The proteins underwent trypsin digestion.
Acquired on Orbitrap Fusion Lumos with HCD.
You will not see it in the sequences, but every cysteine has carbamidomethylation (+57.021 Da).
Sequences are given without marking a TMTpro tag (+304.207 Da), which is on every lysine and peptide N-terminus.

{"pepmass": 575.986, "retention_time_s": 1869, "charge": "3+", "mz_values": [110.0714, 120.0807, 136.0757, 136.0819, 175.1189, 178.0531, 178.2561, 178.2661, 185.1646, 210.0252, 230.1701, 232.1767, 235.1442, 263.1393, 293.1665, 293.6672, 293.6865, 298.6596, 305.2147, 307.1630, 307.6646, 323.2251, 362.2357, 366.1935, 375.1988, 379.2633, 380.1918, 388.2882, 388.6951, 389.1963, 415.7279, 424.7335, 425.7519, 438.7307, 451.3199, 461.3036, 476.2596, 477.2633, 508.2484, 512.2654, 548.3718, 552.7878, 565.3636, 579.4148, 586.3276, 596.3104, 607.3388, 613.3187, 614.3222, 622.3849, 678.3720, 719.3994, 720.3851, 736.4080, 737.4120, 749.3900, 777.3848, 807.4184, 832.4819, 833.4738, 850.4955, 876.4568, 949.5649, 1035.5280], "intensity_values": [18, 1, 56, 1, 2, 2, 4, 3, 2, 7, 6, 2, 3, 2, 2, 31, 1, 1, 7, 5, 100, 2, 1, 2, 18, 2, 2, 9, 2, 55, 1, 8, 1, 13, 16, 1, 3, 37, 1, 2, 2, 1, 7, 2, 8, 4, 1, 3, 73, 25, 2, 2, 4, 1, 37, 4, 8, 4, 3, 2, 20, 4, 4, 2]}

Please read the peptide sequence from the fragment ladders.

The precursor, m/z 575.986 with charge state 3+, has neutral mass 1724.936 Da.

y ions read from the C-terminal end; the starting point is water plus a proton (19.018):
y1 451.3199: +432.3021 = K(+304.21)
y2 565.3636: +114.0437 = N
y3 622.3849: +57.0213 = G
y4 737.4120: +115.0271 = maybe D
y5 850.4955: +113.0835 = L/I
y6 949.5649: +99.0694 = V
Between the last y ion and the whole peptide (MH+): 776.38 = a gap, not read here

b series | from N-terminus | start H+ (1.007):
b1 362.2357: +361.2284 = G with the terminal +304.21
b2 477.2633: +115.0276 = D
b3 614.3222: +137.0589 = H
b4 777.3848: +163.0626 = Y
b5 876.4568: +99.0720 = V

These steps get as far as GDHYVL[115.0271]GNK, leaving the gaps open. Read L as L or I.

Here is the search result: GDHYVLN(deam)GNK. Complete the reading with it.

115.0271: N(deam), 115.027 by calculation
Whole peptide: calculated 1724.934 Da, measured 1724.936.

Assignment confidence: very high, 99%
What each peak is: 110.07 imm. H | 136.08 imm. Y | 235.14 int(YV-CO) | 263.14 int(YV) | 298.66 b3-H2O++ | 305.21 intact tag | 307.66 b3++ | 362.24 b1+ | 380.19 b4-H2O++ | 389.20 b4++ | 425.75 y5++ | 438.73 b5++ | 451.32 y1+ | 477.26 b2+ | 552.79 b7++ | 565.36 y2+ | 586.33 a3+ | 596.31 b3-H2O+ | 614.32 b3+ | 622.38 y3+ | 719.40 y4-H2O+ | 720.39 y4-NH3+ | 737.41 y4+ | 749.39 a4+ | 777.38 b4+ | 833.47 y5-NH3+ | 850.50 y5+ | 876.46 b5+ | 949.56 y6+